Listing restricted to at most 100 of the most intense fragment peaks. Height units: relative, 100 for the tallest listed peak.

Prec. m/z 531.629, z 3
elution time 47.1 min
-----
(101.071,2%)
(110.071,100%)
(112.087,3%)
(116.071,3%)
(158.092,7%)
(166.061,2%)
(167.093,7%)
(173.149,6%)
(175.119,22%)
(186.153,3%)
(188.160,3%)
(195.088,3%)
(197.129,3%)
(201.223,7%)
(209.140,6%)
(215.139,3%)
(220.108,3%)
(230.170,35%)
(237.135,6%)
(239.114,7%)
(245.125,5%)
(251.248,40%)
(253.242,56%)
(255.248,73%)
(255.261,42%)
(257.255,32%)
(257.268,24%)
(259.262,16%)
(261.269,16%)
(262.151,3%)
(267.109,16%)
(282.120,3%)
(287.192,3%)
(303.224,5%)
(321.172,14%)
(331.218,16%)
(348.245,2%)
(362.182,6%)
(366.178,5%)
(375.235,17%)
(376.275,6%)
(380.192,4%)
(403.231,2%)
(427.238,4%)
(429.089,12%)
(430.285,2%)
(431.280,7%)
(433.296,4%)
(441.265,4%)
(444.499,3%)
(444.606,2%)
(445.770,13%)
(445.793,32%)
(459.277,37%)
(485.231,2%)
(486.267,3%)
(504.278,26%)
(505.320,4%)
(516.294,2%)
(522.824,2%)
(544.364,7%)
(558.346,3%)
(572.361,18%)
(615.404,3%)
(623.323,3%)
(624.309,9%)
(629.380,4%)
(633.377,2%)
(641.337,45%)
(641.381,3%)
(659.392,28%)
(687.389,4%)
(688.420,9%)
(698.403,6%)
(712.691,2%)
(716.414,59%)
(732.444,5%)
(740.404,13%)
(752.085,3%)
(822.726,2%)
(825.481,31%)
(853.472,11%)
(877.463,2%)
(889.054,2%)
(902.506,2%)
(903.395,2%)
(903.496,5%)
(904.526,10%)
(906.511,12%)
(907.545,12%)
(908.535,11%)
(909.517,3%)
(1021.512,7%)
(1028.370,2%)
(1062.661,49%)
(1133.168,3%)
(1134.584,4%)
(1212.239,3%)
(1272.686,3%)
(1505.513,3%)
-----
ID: [TMT6plex]-TQISGHVHELSR
Conf.: 99%
Could also be: none in contention
Chemical formula: C65[13C]4H114N21[15N]O21
Monoisotopic mass: 1591.8633 Da
Matched intensity: 52%
Observed mass: 1591.865 Da
Order taken from the database: none
Assigned peaks: {"immonium Q": 101.071, "immonium H": 110.071, "immonium R-NH3": 112.087, "y1-NH3": 158.092, "int GH-CO": 167.093, "y1": 175.119, "int GH": 195.088, "int HV-CO": 209.140, "intact tag": 230.170, "int HV": 237.135, "int HE-CO": 239.114, "y2-NH3": 245.125, "y2": 262.151, "int HE": 267.109, "int SGH": 282.120, "a1": 303.224, "y5²⁺": 321.172, "b1": 331.218, "int HEL-H2O": 362.182, "int VHE": 366.178, "y3": 375.235, "int HEL": 380.192, "b6²⁺": 427.238, "a2": 431.280, "b2-H2O": 441.265, "b2": 459.277, "y4-H2O": 486.267, "y4": 504.278, "a3": 544.364, "b3": 572.361, "y5-H2O": 623.323, "y5-NH3": 624.309, "y5": 641.337, "b4-H2O": 641.381, "b4": 659.392, "a5": 688.420, "b5-H2O": 698.403, "b5": 716.414, "y6": 740.404, "a6": 825.481, "b6": 853.472, "y7": 877.463, "y9": 1021.512}

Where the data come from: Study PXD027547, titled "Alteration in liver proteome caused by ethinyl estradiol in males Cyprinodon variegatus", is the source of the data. The material is from Cyprinodon variegatus. Recorded for this sample: run type: fraction series; material: liver; sex: male; TMT mix: 5 ethinyl estradiol 100 ng/L pools and 5 solvent control (DMSO) pools; time: 7 days exposure. Cleavage enzyme: trypsin. Analysis was carried out on LTQ Orbitrap Elite.